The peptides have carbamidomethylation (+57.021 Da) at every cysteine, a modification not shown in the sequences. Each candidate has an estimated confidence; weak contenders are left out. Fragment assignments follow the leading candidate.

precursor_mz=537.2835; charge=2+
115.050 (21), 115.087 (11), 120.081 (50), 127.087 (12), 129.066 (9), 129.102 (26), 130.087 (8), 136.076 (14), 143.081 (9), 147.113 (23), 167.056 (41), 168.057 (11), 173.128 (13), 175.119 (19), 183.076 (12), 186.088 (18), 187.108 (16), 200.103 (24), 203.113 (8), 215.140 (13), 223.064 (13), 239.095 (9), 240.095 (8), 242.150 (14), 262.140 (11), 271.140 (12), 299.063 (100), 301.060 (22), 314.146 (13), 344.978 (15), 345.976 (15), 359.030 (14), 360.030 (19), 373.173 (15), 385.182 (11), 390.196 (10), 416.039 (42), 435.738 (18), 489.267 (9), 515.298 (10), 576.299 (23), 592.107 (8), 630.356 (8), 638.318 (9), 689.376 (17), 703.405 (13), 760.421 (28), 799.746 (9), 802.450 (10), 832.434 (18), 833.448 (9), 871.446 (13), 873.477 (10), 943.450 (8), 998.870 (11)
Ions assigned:
- y7, 760.421
- y1-H2O, 129.102
- y5, 576.299
- y1, 147.113
- b1, 115.050
- y8-H2O++, 435.738
- b2, 186.088
- y3-NH3, 373.173
- b3, 314.146
- y8-NH3, 871.446
- int(AQA), 271.140
- y2, 262.140
- b4, 385.182
- y3, 390.196
- y4, 489.267
- y1-NH3, 130.087
Best hit: (+43.01)-AAQALSVQDK, fairly high
Mods: carbamylation on the N-terminus; Elemental formula: C44H76N14O17; Calculated monoisotopic mass: 1072.5513 Da; Precursor mass error: +1.1 ppm; Backbone bonds with an ion: 9 of 9; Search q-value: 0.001; From protein: Reduced folate transporter (SLC19A1, P41440); Protein positions: 480-489; Measured neutral mass: 1072.552 Da; Order not shown by the fragments: none

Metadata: Sampled organism(s): Homo sapiens. The enzyme used for digestion was trypsin. The peptide ions were fragmented by HCD; the mass spectrometer was Orbitrap Fusion Lumos.